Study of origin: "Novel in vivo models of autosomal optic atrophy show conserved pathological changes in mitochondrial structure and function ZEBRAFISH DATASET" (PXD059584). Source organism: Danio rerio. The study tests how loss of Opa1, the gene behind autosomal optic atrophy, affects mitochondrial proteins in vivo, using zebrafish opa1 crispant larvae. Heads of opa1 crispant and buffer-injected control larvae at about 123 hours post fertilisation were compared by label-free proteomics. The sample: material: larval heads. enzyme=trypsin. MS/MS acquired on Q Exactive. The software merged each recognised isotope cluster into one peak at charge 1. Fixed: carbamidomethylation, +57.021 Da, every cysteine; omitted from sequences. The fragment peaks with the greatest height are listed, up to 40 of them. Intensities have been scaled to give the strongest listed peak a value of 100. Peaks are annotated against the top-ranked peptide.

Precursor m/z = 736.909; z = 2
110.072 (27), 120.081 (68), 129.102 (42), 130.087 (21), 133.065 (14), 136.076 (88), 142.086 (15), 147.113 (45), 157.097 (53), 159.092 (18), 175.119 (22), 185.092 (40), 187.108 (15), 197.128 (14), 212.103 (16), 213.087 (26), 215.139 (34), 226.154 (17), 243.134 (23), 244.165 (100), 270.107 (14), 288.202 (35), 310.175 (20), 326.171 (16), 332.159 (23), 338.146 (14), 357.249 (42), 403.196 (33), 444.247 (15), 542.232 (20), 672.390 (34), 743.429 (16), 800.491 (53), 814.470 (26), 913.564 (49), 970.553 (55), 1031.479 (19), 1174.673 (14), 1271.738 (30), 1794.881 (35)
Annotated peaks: y2 = 244.165, imm F = 120.081, y8 = 800.491, y9 = 913.564, y1 = 147.113, y3 = 357.249, y1-H2O = 129.102, y13 = 1271.738, y1-NH3 = 130.087, b7-H2O = 542.232, y2-H2O = 226.154, GPG internal = 212.103, b5-H2O = 338.146, y12 = 1174.673
Best match: GSGPGGFISGSLVLPK (good)
Modified residues: none
Molecular formula: C67H109N17O20
Calculated monoisotopic mass: 1471.8035 Da
Share of listed intensity explained: 42%
Cleavages seen: 7 of 15
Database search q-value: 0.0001
Neutral mass: 1471.803 Da
Order not shown by the fragments: G1-G3, G5-F7, S9-V13